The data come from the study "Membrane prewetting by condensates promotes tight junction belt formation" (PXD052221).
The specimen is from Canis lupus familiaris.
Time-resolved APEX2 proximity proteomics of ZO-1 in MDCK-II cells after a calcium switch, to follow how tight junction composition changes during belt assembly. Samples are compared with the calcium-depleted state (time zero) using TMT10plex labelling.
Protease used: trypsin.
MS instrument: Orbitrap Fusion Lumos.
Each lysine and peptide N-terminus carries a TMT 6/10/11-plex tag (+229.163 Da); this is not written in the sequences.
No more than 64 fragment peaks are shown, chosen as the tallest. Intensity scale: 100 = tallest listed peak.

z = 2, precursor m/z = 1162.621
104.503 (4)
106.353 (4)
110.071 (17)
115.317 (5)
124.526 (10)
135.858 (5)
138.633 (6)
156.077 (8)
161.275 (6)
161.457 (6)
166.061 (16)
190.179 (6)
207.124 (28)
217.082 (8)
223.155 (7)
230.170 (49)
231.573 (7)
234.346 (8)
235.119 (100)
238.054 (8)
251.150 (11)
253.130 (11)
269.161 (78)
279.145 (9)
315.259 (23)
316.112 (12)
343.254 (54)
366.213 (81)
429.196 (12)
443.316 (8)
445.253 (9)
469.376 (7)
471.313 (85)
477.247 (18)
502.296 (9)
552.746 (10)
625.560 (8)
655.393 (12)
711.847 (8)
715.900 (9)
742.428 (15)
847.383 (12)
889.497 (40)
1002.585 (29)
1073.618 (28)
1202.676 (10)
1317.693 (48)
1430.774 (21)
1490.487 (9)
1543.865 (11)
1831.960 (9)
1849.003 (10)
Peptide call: IQPSSFLAEDLLSEAQPHI, probability 99%
Elemental formula: C102[13C]4H167N24[15N]O33 | Explained intensity: 77% | Bond coverage: 12 of 18
Peak identities:
104.503 (4) "unassigned"
106.353 (4) "unassigned"
110.071 (17) "imm(H)"
115.317 (5) "unassigned"
124.526 (10) "unassigned"
135.858 (5) "unassigned"
138.633 (6) "unassigned"
156.077 (8) "unassigned"
161.275 (6) "unassigned"
161.457 (6) "unassigned"
166.061 (16) "unassigned"
190.179 (6) "unassigned"
207.124 (28) "int PH-CO"
217.082 (8) "int SE"
223.155 (7) "unassigned"
230.170 (49) "tag ion"
231.573 (7) "unassigned"
234.346 (8) "unassigned"
235.119 (100) "int PH"
238.054 (8) "unassigned"
251.150 (11) "y2-H2O"
253.130 (11) "unassigned"
269.161 (78) "y2"
279.145 (9) "unassigned"
315.259 (23) "a1"
316.112 (12) "int AED"
343.254 (54) "b1"
366.213 (81) "y3"
429.196 (12) "int LAED"
443.316 (8) "a2"
445.253 (9) "unassigned"
469.376 (7) "unassigned"
471.313 (85) "b2"
477.247 (18) "y4-NH3"
502.296 (9) "unassigned"
552.746 (10) "unassigned"
625.560 (8) "unassigned"
655.393 (12) "b4"
711.847 (8) "unassigned"
715.900 (9) "unassigned"
742.428 (15) "b5"
847.383 (12) "unassigned"
889.497 (40) "b6"
1002.585 (29) "b7"
1073.618 (28) "b8"
1202.676 (10) "unassigned"
1317.693 (48) "b10"
1430.774 (21) "b11"
1490.487 (9) "unassigned"
1543.865 (11) "b12"
1831.960 (9) "unassigned"
1849.003 (10) "unassigned"